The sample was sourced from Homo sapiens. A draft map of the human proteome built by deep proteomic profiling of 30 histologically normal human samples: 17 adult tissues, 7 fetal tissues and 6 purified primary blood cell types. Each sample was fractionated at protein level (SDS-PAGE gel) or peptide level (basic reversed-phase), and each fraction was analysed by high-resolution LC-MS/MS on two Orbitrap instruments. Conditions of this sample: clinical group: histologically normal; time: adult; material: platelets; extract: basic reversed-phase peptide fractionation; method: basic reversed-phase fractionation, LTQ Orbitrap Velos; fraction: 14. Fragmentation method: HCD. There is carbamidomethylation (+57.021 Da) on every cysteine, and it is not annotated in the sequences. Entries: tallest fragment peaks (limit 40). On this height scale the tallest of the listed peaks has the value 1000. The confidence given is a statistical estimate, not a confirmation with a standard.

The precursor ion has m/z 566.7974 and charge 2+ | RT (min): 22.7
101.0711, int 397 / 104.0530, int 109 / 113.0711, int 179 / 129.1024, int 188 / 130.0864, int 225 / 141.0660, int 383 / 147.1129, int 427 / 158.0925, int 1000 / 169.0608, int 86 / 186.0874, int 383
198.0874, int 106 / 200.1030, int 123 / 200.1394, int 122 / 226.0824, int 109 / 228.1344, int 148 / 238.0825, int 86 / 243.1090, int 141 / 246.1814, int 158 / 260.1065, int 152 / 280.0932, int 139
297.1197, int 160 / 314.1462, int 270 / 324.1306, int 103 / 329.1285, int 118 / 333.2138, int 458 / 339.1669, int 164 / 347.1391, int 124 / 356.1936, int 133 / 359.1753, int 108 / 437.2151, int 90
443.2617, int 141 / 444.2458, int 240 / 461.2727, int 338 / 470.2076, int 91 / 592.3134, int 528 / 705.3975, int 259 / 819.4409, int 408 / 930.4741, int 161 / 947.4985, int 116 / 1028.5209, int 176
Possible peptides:
- NAQNLMQSVK (0.99)
Theoretical neutral mass: 1131.5706 Da; Precursor error: +8.5 ppm; Cleavages seen: 8 of 9; From protein: Vinculin (VCL, P18206); Protein positions: 1094-1103; Protein's organism: Homo sapiens; Order not fixed by the main ion series: N1-A2
Assigned peaks: 101.0711 = immonium Q | 104.0530 = immonium M | 129.1024 = y1-H2O | 130.0864 = y1-NH3 | 147.1129 = y1 | 158.0925 = a2 | 169.0608 = b2-NH3 | 186.0874 = b2 | 200.1030 = int. AQ | 200.1394 = int. NL-CO | 228.1344 = int. NL | 243.1090 = int. QN | 246.1814 = y2 | 260.1065 = int. MQ | 297.1197 = b3-NH3 | 314.1462 = b3 | 329.1285 = int. MQS-H2O | 333.2138 = y3 | 347.1391 = int. MQS | 356.1936 = int. QNL | 359.1753 = int. NLM | 443.2617 = y4-H2O | 444.2458 = y4-NH3 | 461.2727 = y4 | 592.3134 = y5 | 705.3975 = y6 | 819.4409 = y7 | 930.4741 = y8-NH3 | 947.4985 = y8